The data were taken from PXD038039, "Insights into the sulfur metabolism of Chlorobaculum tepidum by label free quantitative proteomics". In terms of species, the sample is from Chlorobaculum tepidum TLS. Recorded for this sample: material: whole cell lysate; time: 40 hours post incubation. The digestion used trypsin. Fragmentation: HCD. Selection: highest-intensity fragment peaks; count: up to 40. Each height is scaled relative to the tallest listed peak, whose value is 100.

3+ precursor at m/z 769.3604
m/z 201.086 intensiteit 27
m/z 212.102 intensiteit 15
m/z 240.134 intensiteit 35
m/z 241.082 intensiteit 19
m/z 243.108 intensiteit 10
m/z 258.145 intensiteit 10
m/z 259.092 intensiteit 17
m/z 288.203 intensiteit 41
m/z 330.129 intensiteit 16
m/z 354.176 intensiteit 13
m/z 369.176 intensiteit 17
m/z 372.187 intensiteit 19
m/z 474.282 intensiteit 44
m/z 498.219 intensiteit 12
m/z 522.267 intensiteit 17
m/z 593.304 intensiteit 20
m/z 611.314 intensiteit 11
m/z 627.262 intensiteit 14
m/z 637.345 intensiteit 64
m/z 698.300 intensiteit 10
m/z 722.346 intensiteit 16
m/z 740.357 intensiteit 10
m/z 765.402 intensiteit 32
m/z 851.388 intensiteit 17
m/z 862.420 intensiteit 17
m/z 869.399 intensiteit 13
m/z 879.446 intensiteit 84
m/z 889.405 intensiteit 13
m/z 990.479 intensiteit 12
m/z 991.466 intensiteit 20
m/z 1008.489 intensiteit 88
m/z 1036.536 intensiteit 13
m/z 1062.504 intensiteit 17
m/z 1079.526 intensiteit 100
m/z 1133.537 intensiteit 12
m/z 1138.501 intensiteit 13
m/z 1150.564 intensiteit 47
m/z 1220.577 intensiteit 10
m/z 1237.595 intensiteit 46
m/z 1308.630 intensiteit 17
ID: EKNPAAEEEASAAENQYWIR
Match probability: 99%
PTMs: none
Elemental formula: C99H148N28O36
Calculated monoisotopic mass: 2305.0611 Da
Matched intensity: 97%
Protein: Uncharacterized protein (CT1920, Q8KB69)
Measured neutral mass: 2305.059 Da
Peak assignments: 201.086 (internal AE), 212.102 (internal NP), 240.134 (b2-H2O), 241.082 (internal EE-H2O), 243.108 (internal NQ), 258.145 (b2), 259.092 (internal EE), 288.203 (y2), 330.129 (internal AEE), 354.176 (b3-H2O), 369.176 (internal PAAE), 372.187 (b3), 474.282 (y3), 498.219 (internal PAAEE), 522.267 (b5-H2O), 593.304 (b6-H2O), 611.314 (b6), 627.262 (internal PAAEEE), 637.345 (y4), 722.346 (b7-H2O), 740.357 (b7), 765.402 (y5), 851.388 (b8-H2O), 862.420 (y6-NH3), 869.399 (b8), 879.446 (y6), 990.479 (y7-H2O), 991.466 (y7-NH3), 1008.489 (y7), 1062.504 (y8-NH3), 1079.526 (y8), 1133.537 (y9-NH3), 1138.501 (b11-H2O), 1150.564 (y9), 1220.577 (y10-NH3), 1237.595 (y10), 1308.630 (y11)